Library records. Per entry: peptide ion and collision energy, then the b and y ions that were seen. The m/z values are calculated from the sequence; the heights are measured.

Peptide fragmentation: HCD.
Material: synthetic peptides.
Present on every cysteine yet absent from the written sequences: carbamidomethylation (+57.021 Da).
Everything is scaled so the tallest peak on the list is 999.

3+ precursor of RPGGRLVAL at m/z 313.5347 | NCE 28
132.102	999	y1
203.139	159	y2
254.161	43	b2
262.656	802	b5(2+)
319.198	582	b6(2+)
368.732	997	b7(2+)
404.251	741	b8(2+)
736.458	145	b7

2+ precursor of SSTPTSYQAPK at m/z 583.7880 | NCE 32
147.113	49	y1
175.071	56	b2
244.166	294	y2
276.119	10	b3
315.203	135	y3
347.182	5	y6(2+)
373.172	4	b4
397.706	16	y7(2+)
443.261	61	y4
446.232	939	y8(2+)
496.756	165	y9(2+)
606.325	129	y5
693.357	378	y6
794.404	398	y7
891.457	999	y8
992.505	64	y9

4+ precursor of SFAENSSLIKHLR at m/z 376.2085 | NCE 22
175.119	53	y1
213.135	41	y3(2+)
235.108	327	b2
260.513	14	y6(3+)
277.182	49	y4(2+)
288.203	47	y2
289.524	42	y7(3+)
306.145	91	b3
318.535	81	y8(3+)
333.724	140	y5(2+)
356.549	8	y9(3+)
390.266	324	y6(2+)
399.563	19	y10(3+)
423.242	315	y11(3+)
425.262	226	y3
433.782	493	y7(2+)
435.187	56	b4
472.265	72	y12(3+)
477.298	339	y8(2+)
534.320	999	y9(2+)
549.230	43	b5
553.357	177	y4
598.841	386	y10(2+)
634.359	97	y11(2+)
636.262	14	b6
666.441	79	y5
779.525	20	y6
866.557	10	y7

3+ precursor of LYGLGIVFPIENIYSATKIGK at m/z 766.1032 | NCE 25
147.113	39	y1
204.134	66	y2
277.155	372	b2
334.176	569	b3
434.250	50	y8(2+)
447.260	118	b4
504.282	99	b5
546.361	38	y5
617.366	152	b6
704.430	93	y7
716.434	70	b7
717.404	562	y13(2+)
790.938	610	y14(2+)
840.472	609	y15(2+)
867.493	169	y8
897.014	213	y16(2+)
925.525	999	y17(2+)
982.067	196	y18(2+)
1010.578	959	y19(2+)
1092.109	92	y20(2+)
1433.800	179	y13

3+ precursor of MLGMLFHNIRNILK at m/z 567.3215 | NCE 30
147.113	81	y1
245.132	87	b2
260.197	44	y2
302.153	97	b3
504.309	84	y8(2+)
577.843	126	y9(2+)
634.385	139	y10(2+)
643.425	19	y5
699.906	59	y11(2+)
728.416	999	y12(2+)
777.426	20	b13(2+)
784.958	309	y13(2+)
870.552	40	y7
1007.611	51	y8
1154.679	26	y9

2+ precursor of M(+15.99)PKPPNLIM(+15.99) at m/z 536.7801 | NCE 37
166.053	999	y1
245.095	33	b2
279.137	230	y2
284.152	9	b5(2+)
341.173	157	b6(2+)
373.190	112	b3
397.715	65	b7(2+)
463.262	9	y8(2+)
470.243	22	b4
603.317	10	y5
681.339	391	b6
700.370	83	y6
794.423	351	b7
828.465	9	y7
907.507	39	b8
925.518	9	y8

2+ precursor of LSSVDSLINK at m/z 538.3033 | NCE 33
147.113	511	y1
201.123	721	b2
261.156	422	y2
288.155	74	b3
374.240	283	y3
487.324	65	y4
574.356	300	y5
689.383	819	y6
788.451	300	y7
875.483	999	y8
962.515	774	y9

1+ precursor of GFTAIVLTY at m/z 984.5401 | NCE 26
182.081	5	y1
205.097	6	b2
283.129	84	y2
306.145	69	b3
377.182	454	b4
396.213	27	y3
490.266	716	b5
495.281	50	y4
589.334	999	b6
608.365	26	y5
679.403	5	y6
702.419	402	b7
780.450	5	y7
803.466	292	b8

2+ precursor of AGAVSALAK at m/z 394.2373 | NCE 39
129.066	898	b2
147.113	637	y1
200.103	524	b3
218.150	999	y2
299.171	16	b4
331.234	455	y3
386.203	52	b5
402.271	216	y4
457.241	16	b6
489.303	739	y5
588.372	196	y6
659.409	25	y7
716.430	64	y8

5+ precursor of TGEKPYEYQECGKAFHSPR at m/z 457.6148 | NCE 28
159.076	450	b2
175.119	162	y1
180.106	21	y3(2+)
248.635	166	y4(2+)
272.172	328	y2
288.119	43	b3
300.500	40	y8(3+)
322.169	46	y5(2+)
338.669	65	b6(2+)
353.843	155	y9(3+)
357.688	115	y6(2+)
359.204	699	y3
396.857	53	y10(3+)
403.190	37	b7(2+)
416.214	29	b4
421.735	88	y7(2+)
439.544	131	y11(3+)
450.246	449	y8(2+)
484.722	37	b8(2+)
493.898	568	y12(3+)
496.263	308	y4
530.261	916	y9(2+)
536.912	67	y13(3+)
594.783	999	y10(2+)
623.618	961	y15(3+)
643.331	199	y5
658.812	399	y11(2+)
666.316	108	y16(3+)
676.330	161	b6
714.368	222	y6
740.344	232	y12(2+)
804.865	159	y13(2+)
805.373	319	b7
886.396	112	y14(2+)
968.436	43	b8

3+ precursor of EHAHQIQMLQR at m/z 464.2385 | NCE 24
175.119	122	y1
208.634	37	y3(2+)
267.109	146	b2
274.155	38	y4(2+)
302.135	357	b5(2+)
303.178	248	y2
338.146	32	b3
338.184	107	y5(2+)
358.677	361	b6(2+)
394.726	77	y6(2+)
416.262	400	y3
422.707	478	b7(2+)
458.755	105	y7(2+)
475.205	130	b4
488.227	98	b8(2+)
527.285	125	y8(2+)
544.769	67	b9(2+)
547.302	999	y4
562.803	436	y9(2+)
603.263	208	b5
675.361	809	y5
716.347	107	b6
788.445	146	y6
916.503	38	y7

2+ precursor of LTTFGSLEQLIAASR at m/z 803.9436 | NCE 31
175.119	81	y1
215.139	153	b2
262.151	188	y2
333.188	194	y3
404.225	533	y4
517.309	286	y5
607.309	49	b6
630.393	232	y6
646.354	158	y12(2+)
696.878	56	y13(2+)
720.393	47	b7
758.452	380	y7
887.495	698	y8
1000.579	362	y9
1087.611	347	y10
1090.578	62	b10
1144.632	999	y11
1291.700	326	y12
1392.748	209	y13

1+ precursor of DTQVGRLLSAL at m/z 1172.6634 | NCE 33
217.082	18	b2
345.140	121	b3
444.209	83	b4
657.331	182	b6
729.462	37	y7
770.416	39	b7
828.530	50	y8
883.500	25	b8
956.589	35	y9
970.532	33	b9
1041.569	73	b10
1057.636	999	y10